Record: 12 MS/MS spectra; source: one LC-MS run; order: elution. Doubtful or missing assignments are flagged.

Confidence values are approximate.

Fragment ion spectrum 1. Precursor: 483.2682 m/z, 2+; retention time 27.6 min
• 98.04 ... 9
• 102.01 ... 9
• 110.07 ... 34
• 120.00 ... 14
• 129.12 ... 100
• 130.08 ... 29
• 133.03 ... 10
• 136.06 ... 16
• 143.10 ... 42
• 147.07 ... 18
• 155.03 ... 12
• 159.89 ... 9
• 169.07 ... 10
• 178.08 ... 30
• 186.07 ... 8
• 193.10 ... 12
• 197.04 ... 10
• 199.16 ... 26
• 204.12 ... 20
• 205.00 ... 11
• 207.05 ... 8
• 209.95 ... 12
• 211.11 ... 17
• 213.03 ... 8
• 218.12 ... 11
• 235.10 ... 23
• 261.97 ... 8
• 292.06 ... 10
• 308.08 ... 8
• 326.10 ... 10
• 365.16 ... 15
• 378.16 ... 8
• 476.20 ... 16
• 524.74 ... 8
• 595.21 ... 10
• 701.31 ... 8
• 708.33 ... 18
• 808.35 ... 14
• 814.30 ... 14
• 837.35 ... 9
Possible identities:
1) KELTEFAK (prob. 0.99)
Calculated monoisotopic mass: 964.5229 Da | Precursor mass error: -1.1 ppm | Explained intensity: 32% | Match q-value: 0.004 | Cleavage: one end was not made by the enzyme
Fragment matches: 120.00 immonium F, 129.12 y1-H2O, 147.07 y1, 218.12 y2, 365.16 y3, 476.20 y4-H2O, 595.21 y5, 708.33 y6, 837.35 y7

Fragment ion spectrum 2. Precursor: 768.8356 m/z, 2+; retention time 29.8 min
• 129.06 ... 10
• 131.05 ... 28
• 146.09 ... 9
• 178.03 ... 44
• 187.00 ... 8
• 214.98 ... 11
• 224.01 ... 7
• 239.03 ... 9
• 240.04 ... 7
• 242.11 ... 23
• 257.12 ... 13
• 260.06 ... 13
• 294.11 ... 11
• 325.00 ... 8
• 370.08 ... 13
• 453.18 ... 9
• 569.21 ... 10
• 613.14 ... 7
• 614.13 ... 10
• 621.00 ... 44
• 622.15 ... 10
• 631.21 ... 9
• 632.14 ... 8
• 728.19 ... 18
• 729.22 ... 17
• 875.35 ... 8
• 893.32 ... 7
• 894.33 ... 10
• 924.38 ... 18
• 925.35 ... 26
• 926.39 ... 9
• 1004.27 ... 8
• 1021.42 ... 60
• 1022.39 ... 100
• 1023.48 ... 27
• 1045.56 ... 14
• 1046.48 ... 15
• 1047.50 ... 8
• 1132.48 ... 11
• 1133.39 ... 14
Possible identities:
1) [Carbamidomethyl]-TTQQPPEEC[Carbamidomethyl]DFK (prob. 0.35)
Fragment matches: 129.06 y1-H2O, 131.05 a1, 242.11 b2-H2O, 260.06 b2, 294.11 y2, 370.08 b3-H2O, 569.21 y4, 613.14 b5, 924.38 y7, 1004.27 y8-NH3, 1021.42 y8, 1132.48 y9-NH3

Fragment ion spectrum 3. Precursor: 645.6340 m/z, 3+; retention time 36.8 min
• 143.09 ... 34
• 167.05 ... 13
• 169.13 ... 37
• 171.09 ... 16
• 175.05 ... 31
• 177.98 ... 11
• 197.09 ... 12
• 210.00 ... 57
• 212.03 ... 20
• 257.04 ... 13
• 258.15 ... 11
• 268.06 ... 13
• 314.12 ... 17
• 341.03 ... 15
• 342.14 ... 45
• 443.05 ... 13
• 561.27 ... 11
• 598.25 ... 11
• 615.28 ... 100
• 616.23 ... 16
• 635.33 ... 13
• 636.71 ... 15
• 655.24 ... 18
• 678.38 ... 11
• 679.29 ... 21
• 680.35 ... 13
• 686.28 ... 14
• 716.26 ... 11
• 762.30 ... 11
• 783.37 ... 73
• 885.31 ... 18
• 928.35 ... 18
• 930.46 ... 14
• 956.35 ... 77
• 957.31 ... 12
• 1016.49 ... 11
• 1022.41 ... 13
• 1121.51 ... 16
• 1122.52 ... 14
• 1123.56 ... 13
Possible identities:
1) [Carbamidomethyl]-FHPDTDDAPVPAPAGDQK (prob. 0.25)
2) FH[Carbamidomethyl]PDTDDAPVPAPAGDQK (prob. 0.10)
The site of the modification is ambiguous.
Fragment matches, taking the likeliest candidate: 257.04 y2-H2O, 314.12 a2, 342.14 b2, 443.05 b7²⁺, 598.25 y6-NH3, 615.28 y6, 616.23 y6 13C, 655.24 b5, 686.28 y7, 783.37 y8, 885.31 b7, 928.35 a8, 956.35 b8, 957.31 b8 13C

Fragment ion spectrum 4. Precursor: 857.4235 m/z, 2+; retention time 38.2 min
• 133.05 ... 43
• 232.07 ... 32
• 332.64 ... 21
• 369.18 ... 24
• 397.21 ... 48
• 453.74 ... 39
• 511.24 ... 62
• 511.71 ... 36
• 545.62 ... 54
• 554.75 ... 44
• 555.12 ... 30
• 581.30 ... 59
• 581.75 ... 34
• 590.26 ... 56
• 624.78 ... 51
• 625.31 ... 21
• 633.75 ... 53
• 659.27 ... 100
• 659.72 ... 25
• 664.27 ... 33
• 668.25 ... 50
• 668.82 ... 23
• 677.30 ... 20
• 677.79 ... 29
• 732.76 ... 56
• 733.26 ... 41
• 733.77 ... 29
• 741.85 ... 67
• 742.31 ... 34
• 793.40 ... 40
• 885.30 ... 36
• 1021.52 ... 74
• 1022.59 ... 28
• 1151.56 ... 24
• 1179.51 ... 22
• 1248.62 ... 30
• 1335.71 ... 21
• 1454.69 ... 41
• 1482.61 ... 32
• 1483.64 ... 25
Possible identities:
1) IRISH[Carbamidomethyl]ELDSASSEVN (prob. 0.45)
2) [Carbamidomethyl]-IRISHELDSASSEVN (prob. 0.25)
The site of the modification is ambiguous.
Fragment matches, taking the likeliest candidate: 133.05 y1, 232.07 y2, 453.74 b7²⁺, 511.24 b8²⁺, 554.75 b9²⁺, 590.26 b10²⁺, 625.31 b11-NH3²⁺ or b11-H2O²⁺, 633.75 b11²⁺, 664.27 b5, 668.82 b12-NH3²⁺ or b12-H2O²⁺, 677.79 b12²⁺, 741.85 b13²⁺, 793.40 b6, 1021.52 b8, 1022.59 b8 13C, 1151.56 a10, 1179.51 b10, 1248.62 b11-H2O, 1335.71 b12-H2O, 1482.61 b13, 1483.64 b13 13C

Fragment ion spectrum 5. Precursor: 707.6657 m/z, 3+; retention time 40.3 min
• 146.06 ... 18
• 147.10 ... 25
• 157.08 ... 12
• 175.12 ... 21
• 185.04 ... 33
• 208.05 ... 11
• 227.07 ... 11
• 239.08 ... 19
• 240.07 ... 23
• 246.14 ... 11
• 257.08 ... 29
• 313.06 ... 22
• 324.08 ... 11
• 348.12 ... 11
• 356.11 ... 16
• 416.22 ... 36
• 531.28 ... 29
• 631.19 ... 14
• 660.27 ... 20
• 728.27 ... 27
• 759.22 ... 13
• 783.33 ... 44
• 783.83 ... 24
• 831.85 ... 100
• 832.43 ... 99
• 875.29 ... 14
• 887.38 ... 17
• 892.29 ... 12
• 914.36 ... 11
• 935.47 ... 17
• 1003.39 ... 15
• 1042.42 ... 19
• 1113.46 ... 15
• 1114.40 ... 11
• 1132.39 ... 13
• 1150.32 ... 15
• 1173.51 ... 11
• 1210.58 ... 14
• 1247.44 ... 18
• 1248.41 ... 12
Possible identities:
1) TTQQPPEEC[Carbamidomethyl]DFKEN[Deamidated]GLVK (prob. 0.98)
Calculated monoisotopic mass: 2119.9732 Da | Precursor mass error: +1.0 ppm | Explained intensity: 44% | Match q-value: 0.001
Fragment matches: 147.10 y1, 175.12 a2, 185.04 b2-H2O, 246.14 y2, 313.06 b3-H2O, 416.22 y4, 531.28 y5, 660.27 y6, 783.33 y13²⁺, 831.85 y14²⁺, 887.38 y15-NH3²⁺ or y15-H2O²⁺, 935.47 y8, 1210.58 y10

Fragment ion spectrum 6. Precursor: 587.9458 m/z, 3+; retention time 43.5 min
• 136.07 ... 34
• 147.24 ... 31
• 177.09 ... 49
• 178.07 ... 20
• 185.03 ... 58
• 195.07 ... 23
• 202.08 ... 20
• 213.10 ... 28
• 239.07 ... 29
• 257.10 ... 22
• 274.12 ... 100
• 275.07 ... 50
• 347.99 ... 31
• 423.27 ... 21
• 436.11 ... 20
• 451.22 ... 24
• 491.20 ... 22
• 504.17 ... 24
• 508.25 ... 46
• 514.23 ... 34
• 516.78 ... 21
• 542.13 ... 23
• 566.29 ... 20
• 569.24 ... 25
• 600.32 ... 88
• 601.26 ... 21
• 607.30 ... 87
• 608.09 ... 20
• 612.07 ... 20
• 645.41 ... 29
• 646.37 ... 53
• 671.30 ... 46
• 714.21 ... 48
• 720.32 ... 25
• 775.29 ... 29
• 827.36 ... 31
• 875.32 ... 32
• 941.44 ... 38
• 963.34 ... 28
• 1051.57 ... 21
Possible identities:
1) [Carbamidomethyl]-FEAHGDINTIVC[Carbamidomethyl]NSK (prob. 0.50)
2) FEAH[Carbamidomethyl]GDINTIVC[Carbamidomethyl]NSK (prob. 0.15)
3) FE[Carbamidomethyl]AHGDINTIVC[Carbamidomethyl]NSK (prob. 0.05)
The site of the modification is ambiguous.
Fragment matches, taking the likeliest candidate: 147.24 y1, 177.09 a1, 347.99 y3, 491.20 y4-NH3, 508.25 y4, 542.13 b4, 569.24 b10-H2O²⁺, 607.30 y5, 714.21 b6, 720.32 y6, 827.36 b7, 941.44 b8

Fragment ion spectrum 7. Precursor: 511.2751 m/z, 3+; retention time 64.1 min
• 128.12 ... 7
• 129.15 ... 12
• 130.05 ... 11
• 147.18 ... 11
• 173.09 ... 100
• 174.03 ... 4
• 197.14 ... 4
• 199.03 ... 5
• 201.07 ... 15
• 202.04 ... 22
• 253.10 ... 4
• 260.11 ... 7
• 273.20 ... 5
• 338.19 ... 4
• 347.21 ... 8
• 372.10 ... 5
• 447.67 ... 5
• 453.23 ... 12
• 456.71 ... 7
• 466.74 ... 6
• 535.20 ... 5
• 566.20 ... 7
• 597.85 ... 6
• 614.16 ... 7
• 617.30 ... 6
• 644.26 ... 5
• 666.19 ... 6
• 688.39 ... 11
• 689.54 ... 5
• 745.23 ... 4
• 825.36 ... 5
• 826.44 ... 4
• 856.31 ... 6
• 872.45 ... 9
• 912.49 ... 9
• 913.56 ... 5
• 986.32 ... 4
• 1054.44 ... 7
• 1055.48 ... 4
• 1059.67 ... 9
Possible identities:
1) SISNAFSHIDISLK (prob. 0.99)
Calculated monoisotopic mass: 1530.8042 Da | Precursor mass error: -0.5 ppm | Explained intensity: 54% | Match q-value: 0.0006 | Cleavage: one end was not made by the enzyme
Fragment matches: 129.15 y1-H2O, 147.18 y1, 173.09 a2, 201.07 b2, 347.21 y3, 456.71 y8²⁺, 688.39 y6, 689.54 y6 13C, 825.36 y7, 912.49 y8, 913.56 y8 13C, 1054.44 b10-H2O, 1059.67 y9

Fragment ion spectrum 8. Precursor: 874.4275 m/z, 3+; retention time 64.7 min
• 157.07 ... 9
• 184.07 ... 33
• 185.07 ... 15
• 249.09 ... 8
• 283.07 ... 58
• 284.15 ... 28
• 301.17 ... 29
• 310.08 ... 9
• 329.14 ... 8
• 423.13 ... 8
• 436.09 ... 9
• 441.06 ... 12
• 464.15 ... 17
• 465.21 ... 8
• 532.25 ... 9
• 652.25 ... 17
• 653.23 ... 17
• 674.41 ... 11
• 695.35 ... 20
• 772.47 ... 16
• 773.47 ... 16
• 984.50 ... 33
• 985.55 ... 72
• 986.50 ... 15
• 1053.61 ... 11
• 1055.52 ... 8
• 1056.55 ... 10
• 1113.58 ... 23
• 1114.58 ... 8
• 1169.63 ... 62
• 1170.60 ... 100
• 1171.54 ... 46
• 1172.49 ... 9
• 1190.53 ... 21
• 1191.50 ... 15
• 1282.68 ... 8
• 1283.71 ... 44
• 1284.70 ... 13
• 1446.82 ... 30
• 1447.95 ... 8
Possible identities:
1) SPVFLYEDH[Carbamidomethyl]TGKPGPEDYPLFR (prob. 0.20)
2) SPVFLYE[Carbamidomethyl]DHTGKPGPEDYPLFR (prob. 0.05)
3) SPVFLYED[Carbamidomethyl]HTGKPGPEDYPLFR (prob. 0.05)
The site of the modification is ambiguous.
Fragment matches, taking the likeliest candidate: 157.07 a2 or y1-H2O, 532.25 y4, 652.25 b11²⁺, 695.35 y5, 1169.63 y19²⁺, 1190.53 y10, 1191.50 y10 13C

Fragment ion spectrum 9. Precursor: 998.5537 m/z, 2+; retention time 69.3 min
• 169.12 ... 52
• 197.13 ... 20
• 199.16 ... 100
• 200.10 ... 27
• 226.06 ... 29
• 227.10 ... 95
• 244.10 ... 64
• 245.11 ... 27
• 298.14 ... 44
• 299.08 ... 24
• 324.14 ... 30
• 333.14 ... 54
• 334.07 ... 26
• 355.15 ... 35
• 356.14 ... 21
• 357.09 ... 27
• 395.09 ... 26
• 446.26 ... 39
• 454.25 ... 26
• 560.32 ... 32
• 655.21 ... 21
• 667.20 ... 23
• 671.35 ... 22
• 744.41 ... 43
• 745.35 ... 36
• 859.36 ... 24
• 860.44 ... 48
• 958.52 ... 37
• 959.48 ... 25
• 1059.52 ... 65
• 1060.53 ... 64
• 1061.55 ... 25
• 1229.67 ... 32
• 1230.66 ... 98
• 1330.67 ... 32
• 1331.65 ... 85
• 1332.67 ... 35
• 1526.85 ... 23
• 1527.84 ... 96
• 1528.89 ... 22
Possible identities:
1) LIQDPVTGLTVN[Deamidated]GQIIGEK (prob. 0.90)
Calculated monoisotopic mass: 1995.0888 Da | Precursor mass error: +2.0 ppm | Explained intensity: 37%
Fragment matches: 199.16 a2, 227.10 b2, 333.14 y3, 355.15 b3, 446.26 y4, 744.41 y7, 859.36 y8, 958.52 y9, 959.48 y9 13C, 1059.52 y10, 1229.67 y12, 1330.67 y13, 1526.85 y15

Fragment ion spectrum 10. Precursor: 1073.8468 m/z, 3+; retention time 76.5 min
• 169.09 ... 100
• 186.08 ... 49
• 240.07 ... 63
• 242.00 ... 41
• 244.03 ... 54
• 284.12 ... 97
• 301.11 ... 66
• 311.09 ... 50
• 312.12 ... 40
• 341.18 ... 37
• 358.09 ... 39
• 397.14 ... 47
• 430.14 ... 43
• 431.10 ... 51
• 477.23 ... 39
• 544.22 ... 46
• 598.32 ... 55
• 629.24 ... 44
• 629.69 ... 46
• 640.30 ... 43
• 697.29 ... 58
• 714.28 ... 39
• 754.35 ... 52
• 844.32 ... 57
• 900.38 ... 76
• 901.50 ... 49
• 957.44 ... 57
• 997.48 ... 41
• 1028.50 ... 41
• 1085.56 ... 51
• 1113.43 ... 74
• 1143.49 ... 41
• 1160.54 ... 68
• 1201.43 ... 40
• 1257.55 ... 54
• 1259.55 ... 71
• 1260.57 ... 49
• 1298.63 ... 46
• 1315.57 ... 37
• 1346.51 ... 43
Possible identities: unassigned

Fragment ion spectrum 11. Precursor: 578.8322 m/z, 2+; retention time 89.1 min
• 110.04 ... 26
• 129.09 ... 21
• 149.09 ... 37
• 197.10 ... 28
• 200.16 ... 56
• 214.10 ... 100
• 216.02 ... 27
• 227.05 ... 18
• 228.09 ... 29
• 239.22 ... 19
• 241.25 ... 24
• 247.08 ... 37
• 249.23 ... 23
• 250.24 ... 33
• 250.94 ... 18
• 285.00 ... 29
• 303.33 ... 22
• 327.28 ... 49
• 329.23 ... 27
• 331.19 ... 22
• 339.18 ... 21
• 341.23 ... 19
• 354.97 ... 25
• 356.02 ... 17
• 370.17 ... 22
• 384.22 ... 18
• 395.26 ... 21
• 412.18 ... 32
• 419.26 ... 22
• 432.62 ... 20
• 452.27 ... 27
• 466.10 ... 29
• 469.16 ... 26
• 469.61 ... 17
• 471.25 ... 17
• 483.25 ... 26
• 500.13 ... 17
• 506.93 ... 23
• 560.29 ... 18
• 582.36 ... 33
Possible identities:
1) VNLLAALTNID (prob. 0.55)
Fragment matches: 197.10 b2-NH3, 214.10 b2, 247.08 y2, 327.28 b3, 582.36 b6

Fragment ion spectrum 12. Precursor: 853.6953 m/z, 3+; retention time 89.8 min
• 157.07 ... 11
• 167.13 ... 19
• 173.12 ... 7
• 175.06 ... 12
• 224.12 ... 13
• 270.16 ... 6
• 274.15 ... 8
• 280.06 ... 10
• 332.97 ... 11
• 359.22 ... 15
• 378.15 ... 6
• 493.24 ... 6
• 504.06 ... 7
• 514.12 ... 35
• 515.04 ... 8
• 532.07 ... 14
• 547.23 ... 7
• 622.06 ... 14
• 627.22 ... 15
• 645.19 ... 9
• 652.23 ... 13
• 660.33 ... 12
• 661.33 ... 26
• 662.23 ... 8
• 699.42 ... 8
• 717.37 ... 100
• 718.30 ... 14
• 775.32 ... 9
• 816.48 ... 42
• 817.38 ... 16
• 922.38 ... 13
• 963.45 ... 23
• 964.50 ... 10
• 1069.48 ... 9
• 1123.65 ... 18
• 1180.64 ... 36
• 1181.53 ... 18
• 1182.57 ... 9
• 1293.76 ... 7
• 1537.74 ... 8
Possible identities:
1) C[Pyro-carbamidomethyl]FGPSIC[Carbamidomethyl]C[Carbamidomethyl]GDELGC[Carbamidomethyl]FVGTAEALR (prob. 0.70)
Fragment matches: 157.07 y1-H2O, 175.06 y1, 270.16 y2-H2O, 280.06 y5²⁺, 359.22 y3, 504.06 a5, 514.12 b5-H2O, 515.04 b5-H2O 13C, 532.07 b5, 627.22 b6-H2O, 645.19 b6, 660.33 y6, 699.42 y7-H2O, 717.37 y7, 718.30 y7 13C, 816.48 y8, 817.38 y8 13C, 963.45 y9, 964.50 y9 13C, 1123.65 y10, 1180.64 y11, 1181.53 y11 13C, 1293.76 y12, 1537.74 y14

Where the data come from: Digestion of the proteins employed trypsin. Fragmentation was carried out by HCD. Low-resolution MS/MS; allow 0.5 m/z on fragment masses.